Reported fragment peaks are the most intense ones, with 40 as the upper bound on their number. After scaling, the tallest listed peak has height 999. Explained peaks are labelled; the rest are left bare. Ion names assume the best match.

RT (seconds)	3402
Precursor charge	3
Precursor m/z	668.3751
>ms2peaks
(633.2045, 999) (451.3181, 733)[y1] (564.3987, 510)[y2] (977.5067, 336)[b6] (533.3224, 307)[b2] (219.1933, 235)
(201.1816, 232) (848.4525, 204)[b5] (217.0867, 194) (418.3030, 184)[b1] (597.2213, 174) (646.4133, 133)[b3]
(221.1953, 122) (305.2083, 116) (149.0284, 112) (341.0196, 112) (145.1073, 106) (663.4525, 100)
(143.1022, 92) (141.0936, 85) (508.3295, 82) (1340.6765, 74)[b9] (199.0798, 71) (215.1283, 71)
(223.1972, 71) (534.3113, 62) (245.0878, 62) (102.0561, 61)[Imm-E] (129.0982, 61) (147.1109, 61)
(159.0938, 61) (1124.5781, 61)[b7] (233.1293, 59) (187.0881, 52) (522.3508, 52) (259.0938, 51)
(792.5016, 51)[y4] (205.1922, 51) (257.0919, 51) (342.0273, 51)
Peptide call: (+304.21)-LDISDEFSEVIK(+304.21), confident
PTMs: an iTRAQ 8-plex tag on the N-terminus and an iTRAQ 8-plex tag on K12; Calculated monoisotopic mass: 2002.1084 Da; Mass error: -2.5 ppm; Explained intensity: 42%; Cleavages seen: 10 of 11; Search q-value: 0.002; Measured neutral mass: 2002.103 Da; Order taken from the database: S4-D5

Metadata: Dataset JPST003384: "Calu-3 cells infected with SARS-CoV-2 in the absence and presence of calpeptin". In terms of species, the sample is from Homo sapiens. Experimental condition: strain: Calu-3; material: cells. The proteins were cleaved with trypsin. Instrument used: TripleTOF 5600.